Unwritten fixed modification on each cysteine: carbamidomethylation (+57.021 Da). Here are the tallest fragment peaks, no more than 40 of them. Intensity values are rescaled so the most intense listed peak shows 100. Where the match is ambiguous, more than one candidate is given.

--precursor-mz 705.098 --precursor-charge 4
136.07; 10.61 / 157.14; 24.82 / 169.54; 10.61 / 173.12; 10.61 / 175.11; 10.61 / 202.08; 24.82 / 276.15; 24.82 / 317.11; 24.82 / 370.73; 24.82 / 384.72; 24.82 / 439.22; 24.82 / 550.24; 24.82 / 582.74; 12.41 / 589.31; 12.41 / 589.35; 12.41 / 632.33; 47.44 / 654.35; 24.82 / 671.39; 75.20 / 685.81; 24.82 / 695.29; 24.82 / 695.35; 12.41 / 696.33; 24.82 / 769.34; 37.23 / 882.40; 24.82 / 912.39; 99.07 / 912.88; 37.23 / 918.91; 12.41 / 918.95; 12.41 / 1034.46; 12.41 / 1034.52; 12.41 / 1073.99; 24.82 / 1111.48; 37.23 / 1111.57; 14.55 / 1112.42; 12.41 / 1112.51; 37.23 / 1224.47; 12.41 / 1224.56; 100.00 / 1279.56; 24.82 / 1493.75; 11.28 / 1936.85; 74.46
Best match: IAKPFNPLLGETYEYCRPDQSYR (tentative)
Observed mass: 2816.363 Da
Fragment matches:
136.07; 10.61 = unassigned / 157.14; 24.82 = a2 / 169.54; 10.61 = unassigned / 173.12; 10.61 = unassigned / 175.11; 10.61 = unassigned / 202.08; 24.82 = unassigned / 276.15; 24.82 = unassigned / 317.11; 24.82 = unassigned / 370.73; 24.82 = unassigned / 384.72; 24.82 = b7++ / 439.22; 24.82 = unassigned / 550.24; 24.82 = unassigned / 582.74; 12.41 = unassigned / 589.31; 12.41 = unassigned / 589.35; 12.41 = unassigned / 632.33; 47.44 = unassigned / 654.35; 24.82 = b6-NH3 / 671.39; 75.20 = b6 / 685.81; 24.82 = unassigned / 695.29; 24.82 = unassigned / 695.35; 12.41 = unassigned / 696.33; 24.82 = unassigned / 769.34; 37.23 = unassigned / 882.40; 24.82 = unassigned / 912.39; 99.07 = y14++ / 912.88; 37.23 = unassigned / 918.91; 12.41 = unassigned / 918.95; 12.41 = unassigned / 1034.46; 12.41 = unassigned / 1034.52; 12.41 = unassigned / 1073.99; 24.82 = y17++ / 1111.48; 37.23 = unassigned / 1111.57; 14.55 = unassigned / 1112.42; 12.41 = unassigned / 1112.51; 37.23 = unassigned / 1224.47; 12.41 = unassigned / 1224.56; 100.00 = unassigned / 1279.56; 24.82 = unassigned / 1493.75; 11.28 = unassigned / 1936.85; 74.46 = y15

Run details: Digestion enzyme: trypsin. Mass spectrometer used: TripleTOF 6600+.